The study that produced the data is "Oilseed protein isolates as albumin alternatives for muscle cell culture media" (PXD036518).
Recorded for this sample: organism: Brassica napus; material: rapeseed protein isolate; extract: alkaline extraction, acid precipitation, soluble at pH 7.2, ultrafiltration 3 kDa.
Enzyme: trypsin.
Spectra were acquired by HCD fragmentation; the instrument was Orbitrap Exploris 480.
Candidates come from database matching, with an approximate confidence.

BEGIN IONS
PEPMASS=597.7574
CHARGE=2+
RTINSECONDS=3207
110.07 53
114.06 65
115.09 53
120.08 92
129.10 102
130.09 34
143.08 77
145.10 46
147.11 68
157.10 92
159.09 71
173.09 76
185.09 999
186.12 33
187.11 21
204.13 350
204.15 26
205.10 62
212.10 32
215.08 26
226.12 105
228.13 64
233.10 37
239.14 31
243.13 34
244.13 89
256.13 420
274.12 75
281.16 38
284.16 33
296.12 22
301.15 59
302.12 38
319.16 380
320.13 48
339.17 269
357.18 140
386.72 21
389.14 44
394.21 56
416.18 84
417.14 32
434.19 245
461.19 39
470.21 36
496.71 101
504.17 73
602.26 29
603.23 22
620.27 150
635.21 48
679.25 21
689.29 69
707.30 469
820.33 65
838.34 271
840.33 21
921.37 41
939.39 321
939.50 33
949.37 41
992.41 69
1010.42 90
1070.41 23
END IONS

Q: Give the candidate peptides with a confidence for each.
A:
1. (+42.01)-AAATMSWDDGK - confident

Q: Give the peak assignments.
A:
mz,ion
147.11,y1 +K
204.13,y2 +G
319.16,y3 +D
434.19,y4 +D
620.27,y5 +W
707.30,y6 +S
838.34,y7 +M
939.39,y8 +T
1010.42,y9 +A
114.06,b1 +(+42.01)-A
185.09,b2 +A
256.13,b3 +A
357.18,b4 +T
129.10,y1-H2O
130.09,y1-NH3
186.12,y2-H2O
187.11,y2-NH3
301.15,y3-H2O
416.18,y4-H2O
602.26,y5-H2O
689.29,y6-H2O
820.33,y7-H2O
921.37,y8-H2O
461.19,y8-H2O++
992.41,y9-H2O
496.71,y9-H2O++
339.17,b4-H2O
470.21,b5-H2O
157.10,a2
228.13,a3
115.09,int. AA-CO
143.08,int. AA
145.10,int. AT-CO
173.09,int. AT
205.10,int. TM-CO
215.08,int. TM-H2O
226.12,int. AAT-H2O
233.10,int. TM
244.13,int. AAT
274.12,int. SW
302.12,int. WD
320.13,int. TMS
389.14,int. SWD
417.14,int. WDD
504.17,int. SWDD
159.09,imm(W)

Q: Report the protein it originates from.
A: Jacalin-type lectin domain-containing protein (HID58_043530, A0ABQ8BHS9, Brassica napus), residues 6 to 16; the same sequence is also encoded elsewhere (other genes: 6).

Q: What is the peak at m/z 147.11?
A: The ion at m/z 147.11 is y1, corresponding to the last residue (K), charge 1+.

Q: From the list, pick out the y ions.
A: y1, y2, y3, y4, y5, y6, y7, y8 and y9.